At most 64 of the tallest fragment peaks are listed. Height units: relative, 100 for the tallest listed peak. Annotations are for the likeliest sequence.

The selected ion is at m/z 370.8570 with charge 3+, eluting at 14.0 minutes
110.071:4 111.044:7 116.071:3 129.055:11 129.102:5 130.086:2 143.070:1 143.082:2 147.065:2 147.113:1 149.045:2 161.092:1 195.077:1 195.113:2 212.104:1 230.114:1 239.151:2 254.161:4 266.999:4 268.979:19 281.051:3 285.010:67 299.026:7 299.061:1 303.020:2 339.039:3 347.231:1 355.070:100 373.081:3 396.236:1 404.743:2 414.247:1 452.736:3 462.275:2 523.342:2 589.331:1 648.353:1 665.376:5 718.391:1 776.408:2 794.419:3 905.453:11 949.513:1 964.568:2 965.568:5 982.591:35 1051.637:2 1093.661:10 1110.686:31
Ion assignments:
mz,ion
147.113,y1 +K
665.376,y5
794.419,y6 +E
129.102,y1-H2O
130.086,y1-NH3
414.247,y3-NH3
648.353,y5-NH3
776.408,y6-H2O
905.453,y7-NH3
452.736,y7-H2O 2+
161.092,a2
Peptide matches:
  STQESFRQK (90%)
Chemical formula: C46H75N15O17 | Explained intensity: 9% | Organism: Homo sapiens | Observed mass: 1109.549 Da

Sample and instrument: The sample is from Homo sapiens. The workflow contained no protease digestion step. Which instrument? Orbitrap Ascend.